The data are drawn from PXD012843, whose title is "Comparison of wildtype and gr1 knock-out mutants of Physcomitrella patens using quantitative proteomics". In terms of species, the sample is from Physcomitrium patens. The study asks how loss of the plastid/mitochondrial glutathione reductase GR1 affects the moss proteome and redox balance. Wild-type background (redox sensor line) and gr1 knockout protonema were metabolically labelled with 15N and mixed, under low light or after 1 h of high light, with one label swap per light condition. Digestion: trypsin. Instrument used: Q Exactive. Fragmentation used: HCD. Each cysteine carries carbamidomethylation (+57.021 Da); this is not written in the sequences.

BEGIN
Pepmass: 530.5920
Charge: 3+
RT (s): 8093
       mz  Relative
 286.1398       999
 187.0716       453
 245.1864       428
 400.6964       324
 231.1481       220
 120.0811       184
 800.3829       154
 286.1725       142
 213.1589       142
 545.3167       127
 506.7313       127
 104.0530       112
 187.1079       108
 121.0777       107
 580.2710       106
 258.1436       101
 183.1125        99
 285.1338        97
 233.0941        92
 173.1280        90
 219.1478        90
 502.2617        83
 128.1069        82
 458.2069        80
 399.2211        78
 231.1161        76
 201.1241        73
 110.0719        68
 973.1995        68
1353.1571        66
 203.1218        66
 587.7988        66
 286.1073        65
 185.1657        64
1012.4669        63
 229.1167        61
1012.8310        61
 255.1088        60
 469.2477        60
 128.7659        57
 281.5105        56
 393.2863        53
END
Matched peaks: y6 at 800.38, y6++ at 400.70, y7++ at 458.21, y8 at 1012.47, y8++ at 506.73, y9++ at 580.27, b2 at 201.12, b2-H2O at 183.11, a2 at 173.13, immonium M at 104.05, immonium H at 110.07, immonium F at 120.08
Leading candidate: VTMVFPDPHFM(+15.99)PR
Confidence: 90%
Could also be: none
Calculated mass: 1588.7530 Da | Precursor error: +0.7 ppm | Explained intensity: 26% | Measured neutral mass: 1588.754 Da